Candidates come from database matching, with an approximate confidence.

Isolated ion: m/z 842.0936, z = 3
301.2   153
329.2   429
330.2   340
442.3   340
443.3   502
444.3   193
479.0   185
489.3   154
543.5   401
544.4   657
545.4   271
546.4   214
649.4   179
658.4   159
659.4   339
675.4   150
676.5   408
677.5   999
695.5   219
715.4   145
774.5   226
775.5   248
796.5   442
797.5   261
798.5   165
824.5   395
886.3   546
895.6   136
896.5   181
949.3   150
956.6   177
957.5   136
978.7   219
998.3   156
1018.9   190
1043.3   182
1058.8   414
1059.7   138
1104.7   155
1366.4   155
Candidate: [TMT6plex]-SPGEDQLFSEFYVGHLGSGIR - 90%
Mods: a TMT 6/10/11-plex tag on the N-terminus
Precursor mass error: -0.3 ppm
Share of listed intensity explained: 27%
Precursor neutral mass: 2523.259 Da
Residues the ladder does not order: P2-D5, Q6-L7, F8-F11, G14-L16, G17-R21
Assignments: 443.3 a3; 479.0 b7²⁺; 489.3 y5; 715.4 b5; 796.5 y8; 797.5 y8 13C; 895.6 y9; 896.5 y16-H2O²⁺; 956.6 b7; 957.5 b7 13C; 1058.8 y10; 1059.7 y10 13C; 1104.7 y20²⁺

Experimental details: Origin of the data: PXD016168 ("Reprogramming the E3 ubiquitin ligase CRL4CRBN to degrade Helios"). Organism: Homo sapiens. Conditions of this sample: run type: fraction series; strain: Jurkat; material: cells; health: T-cell acute lymphoblastic leukemia cell line; time: 4 hours; tmt channels: vehicle (DMSO) x3, ALV1 1 µM, ALV2 1 µM; fraction: 22. Digestion of the proteins employed trypsin. How were the spectra acquired? On Orbitrap Fusion Lumos, using CID. The fragment scans are low resolution (about ±0.5 m/z).